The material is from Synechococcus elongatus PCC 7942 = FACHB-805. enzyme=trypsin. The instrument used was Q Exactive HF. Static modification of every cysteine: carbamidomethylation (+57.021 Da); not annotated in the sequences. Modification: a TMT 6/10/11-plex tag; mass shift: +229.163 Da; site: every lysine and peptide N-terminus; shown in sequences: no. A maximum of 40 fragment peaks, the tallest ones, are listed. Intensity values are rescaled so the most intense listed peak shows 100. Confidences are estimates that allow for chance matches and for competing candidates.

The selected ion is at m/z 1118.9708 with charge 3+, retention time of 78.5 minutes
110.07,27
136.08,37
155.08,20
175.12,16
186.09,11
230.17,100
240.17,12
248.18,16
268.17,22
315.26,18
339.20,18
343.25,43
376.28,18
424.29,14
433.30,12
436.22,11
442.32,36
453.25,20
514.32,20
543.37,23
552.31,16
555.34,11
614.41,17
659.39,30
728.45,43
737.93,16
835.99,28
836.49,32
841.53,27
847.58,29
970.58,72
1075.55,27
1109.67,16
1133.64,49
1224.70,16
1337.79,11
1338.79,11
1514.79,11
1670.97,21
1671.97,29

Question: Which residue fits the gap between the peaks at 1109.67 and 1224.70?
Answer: Here the gap is 115.03, a match for aspartate (D) with its residue mass of 115.03.

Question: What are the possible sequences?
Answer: LVTANLEYPGLANVPVHLDFDKNK [very strong, 99%]

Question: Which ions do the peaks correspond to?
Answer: {"y1": 376.28, "y3": 847.58, "y3²⁺": 424.29, "y5": 1109.67, "y5²⁺": 555.34, "y6": 1224.70, "y7": 1337.79, "y8²⁺": 737.93, "y10": 1670.97, "y10²⁺": 835.99, "b1": 343.25, "b2": 442.32, "b3": 543.37, "b4": 614.41, "b5": 728.45, "b6": 841.53, "b7": 970.58, "b8": 1133.64, "a1": 315.26, "PG internal": 155.08, "AN internal": 186.09, "PGL internal": 268.17, "PGLA internal": 339.20, "PGLAN internal": 453.25, "PGLANV internal": 552.31, "imm(H)": 110.07, "imm(Y)": 136.08, "whole tag": 230.17, "y10²⁺ M+1": 836.49, "y7 M+1": 1338.79, "y10 M+1": 1671.97}

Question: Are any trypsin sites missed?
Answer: 1; cleavage was missed after K22.

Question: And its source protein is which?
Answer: Small ribosomal subunit protein uS4 (rpsD, Q31N52), residues 148 to 171.

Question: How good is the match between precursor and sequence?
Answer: The mass error is -1.5 ppm, as the calculated m/z is 1118.9725.

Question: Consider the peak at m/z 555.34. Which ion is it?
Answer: Peak m/z 555.34 -> y5²⁺: the last 5 residues (FDKNK), charge 2+.